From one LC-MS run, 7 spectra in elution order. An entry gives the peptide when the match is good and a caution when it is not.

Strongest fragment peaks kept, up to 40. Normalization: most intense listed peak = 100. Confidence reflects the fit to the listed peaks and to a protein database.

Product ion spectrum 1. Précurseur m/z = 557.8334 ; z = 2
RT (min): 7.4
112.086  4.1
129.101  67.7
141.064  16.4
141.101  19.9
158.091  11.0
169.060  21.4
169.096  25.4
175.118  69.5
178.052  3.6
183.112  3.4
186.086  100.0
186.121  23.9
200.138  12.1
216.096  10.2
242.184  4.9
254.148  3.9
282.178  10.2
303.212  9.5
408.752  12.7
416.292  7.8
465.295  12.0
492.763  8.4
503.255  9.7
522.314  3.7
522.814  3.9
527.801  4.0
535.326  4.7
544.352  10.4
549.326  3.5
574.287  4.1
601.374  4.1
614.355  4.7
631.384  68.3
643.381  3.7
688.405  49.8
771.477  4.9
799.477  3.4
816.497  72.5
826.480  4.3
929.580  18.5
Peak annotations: y1 +R = 175.118 | y2 +K = 303.212 | y3 +I = 416.292 | y4 +Q = 544.352 | y5 +S = 631.384 | y6 +K[Carbamidomethyl] = 816.497 | y6++ = 408.752 | y7 +I = 929.580 | y7++ = 465.295 | y8++ +N = 522.314 | b2 +AN = 186.086 | y5-NH3 = 614.355 | y6-NH3 = 799.477 | b2-NH3 = 169.060 | a2 = 158.091 | parent-NH3++ = 549.326 | internal-SQ = 216.096 | internal-IK = 242.184 | immonium R-NH3 = 112.086 | y8++ isotope = 522.814
First choice: ANIK[Carbamidomethyl]SQIKR
Match probability: 0.75
Not ruled out: nothing close

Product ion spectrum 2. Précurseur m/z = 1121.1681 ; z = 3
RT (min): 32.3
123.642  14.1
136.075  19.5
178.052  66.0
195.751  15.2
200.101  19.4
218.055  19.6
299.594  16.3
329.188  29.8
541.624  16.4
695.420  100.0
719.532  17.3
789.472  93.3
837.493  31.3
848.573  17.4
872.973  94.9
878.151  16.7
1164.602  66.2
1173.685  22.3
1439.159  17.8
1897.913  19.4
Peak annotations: y3 +GPR = 329.188 | y7 = 695.420 | y9 +AA = 837.493 | y12 +PDD = 1164.602 | b2 +AQ = 200.101 | immonium Y = 136.075
First choice: AQGAAKGESAESAADEGAYDADEPDDAAPAVVGPR as its M+3 isotope
Match probability: 0.60
Not ruled out: nothing close

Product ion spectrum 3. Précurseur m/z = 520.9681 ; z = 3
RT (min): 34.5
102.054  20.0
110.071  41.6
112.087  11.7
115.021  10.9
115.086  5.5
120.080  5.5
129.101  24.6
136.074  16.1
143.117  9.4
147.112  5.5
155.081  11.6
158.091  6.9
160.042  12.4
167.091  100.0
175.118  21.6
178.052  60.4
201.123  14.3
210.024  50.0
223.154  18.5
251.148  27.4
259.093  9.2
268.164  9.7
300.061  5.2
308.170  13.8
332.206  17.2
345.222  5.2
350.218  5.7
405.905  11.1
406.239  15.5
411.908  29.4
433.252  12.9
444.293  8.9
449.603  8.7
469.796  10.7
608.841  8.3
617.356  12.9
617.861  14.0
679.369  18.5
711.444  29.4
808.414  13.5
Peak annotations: y1 +R = 175.118 | y3 +IG = 345.222 | y4 +V = 444.293 | y7 +PGI = 711.444 | y9++ +AR = 469.796 | y11++ +H[Carbamidomethyl]T = 617.356 | y11+++ = 411.908 | y12+++ +I = 449.603 | b11++ = 608.841 | y1-NH3 = 158.091 | immonium H = 110.071 | immonium R-NH3 = 112.087 | y11++ isotope = 617.861
First choice: VDIH[Carbamidomethyl]TARPGIVIGR
Match probability: 0.35
Not ruled out: nothing close

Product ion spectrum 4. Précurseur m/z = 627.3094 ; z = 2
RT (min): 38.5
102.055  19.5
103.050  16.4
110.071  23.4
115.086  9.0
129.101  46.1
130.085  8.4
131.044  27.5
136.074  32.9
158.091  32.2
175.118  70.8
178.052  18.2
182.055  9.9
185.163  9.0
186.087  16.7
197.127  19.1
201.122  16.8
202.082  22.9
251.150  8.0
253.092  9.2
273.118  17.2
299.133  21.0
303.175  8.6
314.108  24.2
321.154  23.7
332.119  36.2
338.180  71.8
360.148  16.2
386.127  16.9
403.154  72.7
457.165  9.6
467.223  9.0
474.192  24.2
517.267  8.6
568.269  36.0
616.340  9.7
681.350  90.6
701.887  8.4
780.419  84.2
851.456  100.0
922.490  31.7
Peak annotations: y1 +R = 175.118 | y2 +Y = 338.180 | y3 +E = 467.223 | y4 +T = 568.269 | y5 +L = 681.350 | y6 +V = 780.419 | y7 +A = 851.456 | y8 +A = 922.490 | b1 +[Carbamyl]-S = 131.044 | b3 +SN = 332.119 | b4 +A = 403.154 | b5 +A = 474.192 | y1-NH3 = 158.091 | y2-NH3 = 321.154 | b3-H2O = 314.108 | b4-NH3 = 386.127 | b5-NH3 = 457.165 | a1 = 103.050 | internal-NA = 186.087 | internal-SN = 202.082 | internal-SNA = 273.118 | immonium E = 102.055 | immonium Y = 136.074
First choice: [Carbamyl]-SSNAAVLTEYR
Match probability: 0.90
Not ruled out: nothing close
Error: -0.4 ppm
Bond coverage: 9 of 10
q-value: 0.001
Protein's organism: Streptomyces coelicolor

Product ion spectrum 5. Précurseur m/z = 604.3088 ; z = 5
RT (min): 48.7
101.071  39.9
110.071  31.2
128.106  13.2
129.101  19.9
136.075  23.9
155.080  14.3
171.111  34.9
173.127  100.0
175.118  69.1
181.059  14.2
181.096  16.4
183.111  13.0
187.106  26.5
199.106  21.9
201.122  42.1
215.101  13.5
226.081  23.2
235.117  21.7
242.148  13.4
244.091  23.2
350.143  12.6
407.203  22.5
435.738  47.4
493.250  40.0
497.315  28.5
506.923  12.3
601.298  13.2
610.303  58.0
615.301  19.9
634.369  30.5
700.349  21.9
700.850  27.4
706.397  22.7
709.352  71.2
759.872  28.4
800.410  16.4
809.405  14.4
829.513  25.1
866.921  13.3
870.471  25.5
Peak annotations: y1 +R = 175.118 | y4 +PPK = 497.315 | y7 +GC[Carbamidomethyl]R = 870.471 | y7++ = 435.738 | y8++ +N[Deamidated] = 493.250 | y10++ +PH = 610.303 | y10+++ = 407.203 | y12++ +PT = 709.352 | y13++ +T = 759.872 | y13+++ = 506.923 | y14++ +V = 809.405 | y15++ +D = 866.921 | b2 +SL = 201.122 | b8 = 800.410 | y12-H2O++ = 700.349 | y12-NH3++ = 700.850 | b2-H2O = 183.111 | a2 = 173.127 | internal-GL = 171.111 | internal-TP-H2O = 181.096 | internal-DV-CO = 187.106 | internal-TP = 199.106 | internal-DV = 215.101 | internal-PH = 235.117 | internal-LQ = 242.148 | internal-QD = 244.091 | internal-PHN[Deamidated] = 350.143 | immonium Q = 101.071 | immonium H = 110.071
First choice: SLQATGLEVGSIQDVTPTPHN[Deamidated]GC[Carbamidomethyl]RPPKR as its M+1 isotope
Match probability: 0.70
Not ruled out: nothing close

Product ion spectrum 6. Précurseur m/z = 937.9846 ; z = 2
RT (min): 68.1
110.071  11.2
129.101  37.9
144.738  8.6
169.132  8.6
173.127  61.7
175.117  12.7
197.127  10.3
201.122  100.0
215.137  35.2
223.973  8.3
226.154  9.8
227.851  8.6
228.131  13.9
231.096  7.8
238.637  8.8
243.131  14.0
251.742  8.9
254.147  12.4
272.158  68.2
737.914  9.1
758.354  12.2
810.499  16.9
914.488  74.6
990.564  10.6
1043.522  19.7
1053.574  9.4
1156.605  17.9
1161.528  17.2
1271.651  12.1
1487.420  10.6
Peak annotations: y1 +R = 175.117 | y8 = 914.488 | y9 +E = 1043.522 | y10 +L = 1156.605 | y11 +D = 1271.651 | b2 +TV = 201.122 | b3 +A = 272.158 | b3-H2O = 254.147 | a2 = 173.127 | internal-LE-CO = 215.137 | internal-TE = 231.096 | internal-LE = 243.131
First choice: TVAVTMDLEPTEVAIER as its M+1 isotope
Match probability: 0.90
Not ruled out: nothing close
Bond coverage: 7 of 16
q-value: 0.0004
Protein's organism: Streptomyces coelicolor

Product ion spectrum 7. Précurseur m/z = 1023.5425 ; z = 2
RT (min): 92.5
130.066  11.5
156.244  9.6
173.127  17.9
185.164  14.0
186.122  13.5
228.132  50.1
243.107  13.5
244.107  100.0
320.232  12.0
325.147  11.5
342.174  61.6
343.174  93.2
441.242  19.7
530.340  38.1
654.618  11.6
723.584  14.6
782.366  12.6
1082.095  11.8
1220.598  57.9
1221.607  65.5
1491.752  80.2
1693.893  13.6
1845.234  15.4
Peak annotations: y5 = 530.340 | y14 = 1491.752 | b2 +VQ = 228.132 | b3 +N = 342.174 | b4 +V = 441.242 | b3-NH3 = 325.147
First choice: VQNVLPSMEAAFIDIGKGR as its M+1 isotope
Match probability: 0.90
Not ruled out: nothing close
Bond coverage: 5 of 18
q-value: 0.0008
Protein's organism: Streptomyces coelicolor

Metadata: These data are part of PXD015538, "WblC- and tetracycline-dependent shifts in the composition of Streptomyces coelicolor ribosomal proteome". organism=Streptomyces coelicolor A3(2). Sample conditions: strain: A3(2); material: 70S ribosome fraction; genotype: wild type; treatment: untreated. The protease used was trypsin. Measured on Q Exactive (HCD).